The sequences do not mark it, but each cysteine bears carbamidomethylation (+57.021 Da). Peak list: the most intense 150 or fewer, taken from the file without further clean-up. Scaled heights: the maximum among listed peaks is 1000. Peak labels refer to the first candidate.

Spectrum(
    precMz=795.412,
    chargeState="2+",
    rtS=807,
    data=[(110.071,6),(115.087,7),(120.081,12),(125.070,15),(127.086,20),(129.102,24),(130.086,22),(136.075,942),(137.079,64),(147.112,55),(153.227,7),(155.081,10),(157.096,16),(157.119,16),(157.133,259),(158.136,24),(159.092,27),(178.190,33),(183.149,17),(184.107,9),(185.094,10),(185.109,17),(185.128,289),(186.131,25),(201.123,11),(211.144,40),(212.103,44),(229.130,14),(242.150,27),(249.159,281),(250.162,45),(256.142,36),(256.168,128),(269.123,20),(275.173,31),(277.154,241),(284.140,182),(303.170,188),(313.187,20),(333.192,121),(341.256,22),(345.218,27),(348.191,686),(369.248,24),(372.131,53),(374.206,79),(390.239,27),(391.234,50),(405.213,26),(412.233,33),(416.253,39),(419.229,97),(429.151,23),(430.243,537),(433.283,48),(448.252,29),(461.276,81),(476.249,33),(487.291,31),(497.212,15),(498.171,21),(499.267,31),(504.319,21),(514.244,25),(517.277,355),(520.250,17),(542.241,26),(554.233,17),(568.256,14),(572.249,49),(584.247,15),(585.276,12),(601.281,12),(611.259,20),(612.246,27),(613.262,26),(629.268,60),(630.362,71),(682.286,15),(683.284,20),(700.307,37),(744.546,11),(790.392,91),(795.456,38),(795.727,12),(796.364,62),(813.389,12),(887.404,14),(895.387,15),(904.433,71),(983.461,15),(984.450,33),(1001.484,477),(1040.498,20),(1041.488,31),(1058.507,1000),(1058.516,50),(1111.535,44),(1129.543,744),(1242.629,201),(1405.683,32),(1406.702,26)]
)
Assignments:
147.11  y1+ +K
333.19  y2+ +W
430.24  y3+ +P
517.28  y4+ +S
630.36  y5+ +L
790.39  y6+ +C
904.43  y7+ +N
1001.48  y8+ +P
1058.51  y9+ +G
1129.54  y10+ +A
1242.63  y11+ +L
1405.68  y12+ +Y
185.13  b2+ +AL
348.19  b3+ +Y
461.28  b4+ +L
129.10  y1-H2O+
130.09  y1-NH3+
412.23  y3-H2O+
499.27  y4-H2O+
887.40  y7-NH3+
984.45  y8-NH3+
1040.50  y9-H2O+
1041.49  y9-NH3+
1111.54  y10-H2O+
157.13  a2+
433.28  a4+
127.09  int. GP-CO
155.08  int. GP
184.11  int. PN-CO
201.12  int. LS
212.10  int. PN
242.15  int. LAG
249.16  int. LY-CO
256.14  int. PW-CO
269.12  int. GPN
277.15  int. LY
284.14  int. PW
372.13  int. PNC
390.24  int. LYL
405.21  int. YLAG
429.15  int. GPNC
572.25  int. PNCLS
136.08  imm. Y
159.09  imm. W
137.08  imm. Y iso1
158.14  a2+ iso1
186.13  b2+ iso1
250.16  int. LY-CO iso1
Leading candidate: ALYLAGPNCLSPWK, confident
PTMs: only the fixed ones | Matched intensity: 82% | Residues the ladder does not order: A1-L2

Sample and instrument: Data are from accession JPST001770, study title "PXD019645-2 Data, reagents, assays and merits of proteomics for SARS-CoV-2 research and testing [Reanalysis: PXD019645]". Protease for the digest: trypsin. Instrument of acquisition: Orbitrap Fusion Lumos.